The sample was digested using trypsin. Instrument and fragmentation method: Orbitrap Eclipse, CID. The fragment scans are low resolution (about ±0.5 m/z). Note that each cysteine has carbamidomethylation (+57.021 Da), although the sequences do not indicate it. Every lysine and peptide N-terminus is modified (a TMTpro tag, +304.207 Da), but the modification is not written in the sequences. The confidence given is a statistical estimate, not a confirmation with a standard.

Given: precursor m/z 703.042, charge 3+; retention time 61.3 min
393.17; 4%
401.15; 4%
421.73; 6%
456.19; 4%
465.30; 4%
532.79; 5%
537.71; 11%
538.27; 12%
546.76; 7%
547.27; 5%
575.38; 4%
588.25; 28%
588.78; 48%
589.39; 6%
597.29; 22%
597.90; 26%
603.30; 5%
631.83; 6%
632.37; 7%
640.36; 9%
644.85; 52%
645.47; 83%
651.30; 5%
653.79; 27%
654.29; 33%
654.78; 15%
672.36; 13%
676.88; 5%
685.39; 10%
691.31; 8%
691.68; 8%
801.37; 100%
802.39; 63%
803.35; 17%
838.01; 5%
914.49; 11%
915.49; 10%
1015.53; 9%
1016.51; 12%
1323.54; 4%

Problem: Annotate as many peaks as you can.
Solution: 393.17 b4++, 401.15 y8++, 421.73 b5++, 465.30 b6++, 546.76 b7++, 588.25 b8-H2O++, 597.29 b8++, 603.30 y6, 644.85 b9-H2O++, 653.79 b9++, 672.36 b3, 801.37 y8, 802.39 y8 isotope, 914.49 y9, 1015.53 y10

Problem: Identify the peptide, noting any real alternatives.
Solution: ETHLGSYTLPTGSGNLR (confidence 0.99)